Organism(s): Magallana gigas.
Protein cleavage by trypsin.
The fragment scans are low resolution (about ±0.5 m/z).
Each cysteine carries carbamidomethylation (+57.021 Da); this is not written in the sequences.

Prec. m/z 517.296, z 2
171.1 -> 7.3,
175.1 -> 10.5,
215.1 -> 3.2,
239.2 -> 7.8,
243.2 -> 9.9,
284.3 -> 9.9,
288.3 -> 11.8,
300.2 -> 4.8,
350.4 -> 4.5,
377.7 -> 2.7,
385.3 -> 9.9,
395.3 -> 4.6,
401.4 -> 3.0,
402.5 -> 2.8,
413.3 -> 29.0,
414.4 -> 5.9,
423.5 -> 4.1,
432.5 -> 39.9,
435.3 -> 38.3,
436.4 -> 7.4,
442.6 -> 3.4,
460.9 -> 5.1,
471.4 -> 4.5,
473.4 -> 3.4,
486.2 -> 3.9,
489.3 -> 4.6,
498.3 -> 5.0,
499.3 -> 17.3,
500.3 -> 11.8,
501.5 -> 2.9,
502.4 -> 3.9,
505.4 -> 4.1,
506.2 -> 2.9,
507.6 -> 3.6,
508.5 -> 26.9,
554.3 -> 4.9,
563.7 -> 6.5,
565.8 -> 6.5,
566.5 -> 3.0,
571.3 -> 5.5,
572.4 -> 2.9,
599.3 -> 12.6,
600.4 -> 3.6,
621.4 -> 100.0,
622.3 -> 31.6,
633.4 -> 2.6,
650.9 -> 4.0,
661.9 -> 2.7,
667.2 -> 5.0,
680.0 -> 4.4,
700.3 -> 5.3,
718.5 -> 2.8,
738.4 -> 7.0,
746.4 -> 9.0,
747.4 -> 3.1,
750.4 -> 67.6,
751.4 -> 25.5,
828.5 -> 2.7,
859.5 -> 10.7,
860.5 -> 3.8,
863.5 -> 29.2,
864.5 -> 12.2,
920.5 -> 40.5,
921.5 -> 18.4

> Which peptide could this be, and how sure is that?
  IGLEWFLR [99%]

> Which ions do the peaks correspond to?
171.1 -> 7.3 b2,
175.1 -> 10.5 y1,
215.1 -> 3.2 unknown,
239.2 -> 7.8 unknown,
243.2 -> 9.9 unknown,
284.3 -> 9.9 b3,
288.3 -> 11.8 y2,
300.2 -> 4.8 unknown,
350.4 -> 4.5 unknown,
377.7 -> 2.7 unknown,
385.3 -> 9.9 unknown,
395.3 -> 4.6 b4-H2O,
401.4 -> 3.0 unknown,
402.5 -> 2.8 unknown,
413.3 -> 29.0 b4,
414.4 -> 5.9 b4 isotope,
423.5 -> 4.1 unknown,
432.5 -> 39.9 y6++,
435.3 -> 38.3 y3,
436.4 -> 7.4 y3 isotope,
442.6 -> 3.4 unknown,
460.9 -> 5.1 unknown,
471.4 -> 4.5 unknown,
473.4 -> 3.4 unknown,
486.2 -> 3.9 unknown,
489.3 -> 4.6 unknown,
498.3 -> 5.0 unknown,
499.3 -> 17.3 unknown,
500.3 -> 11.8 unknown,
501.5 -> 2.9 unknown,
502.4 -> 3.9 unknown,
505.4 -> 4.1 unknown,
506.2 -> 2.9 unknown,
507.6 -> 3.6 unknown,
508.5 -> 26.9 p-H2O++,
554.3 -> 4.9 unknown,
563.7 -> 6.5 unknown,
565.8 -> 6.5 unknown,
566.5 -> 3.0 unknown,
571.3 -> 5.5 a5,
572.4 -> 2.9 unknown,
599.3 -> 12.6 b5,
600.4 -> 3.6 b5 isotope,
621.4 -> 100.0 y4,
622.3 -> 31.6 y4 isotope,
633.4 -> 2.6 unknown,
650.9 -> 4.0 unknown,
661.9 -> 2.7 unknown,
667.2 -> 5.0 unknown,
680.0 -> 4.4 unknown,
700.3 -> 5.3 unknown,
718.5 -> 2.8 unknown,
738.4 -> 7.0 unknown,
746.4 -> 9.0 b6,
747.4 -> 3.1 b6 isotope,
750.4 -> 67.6 y5,
751.4 -> 25.5 y5 isotope,
828.5 -> 2.7 unknown,
859.5 -> 10.7 b7,
860.5 -> 3.8 b7 isotope,
863.5 -> 29.2 y6,
864.5 -> 12.2 y6 isotope,
920.5 -> 40.5 y7,
921.5 -> 18.4 y7 isotope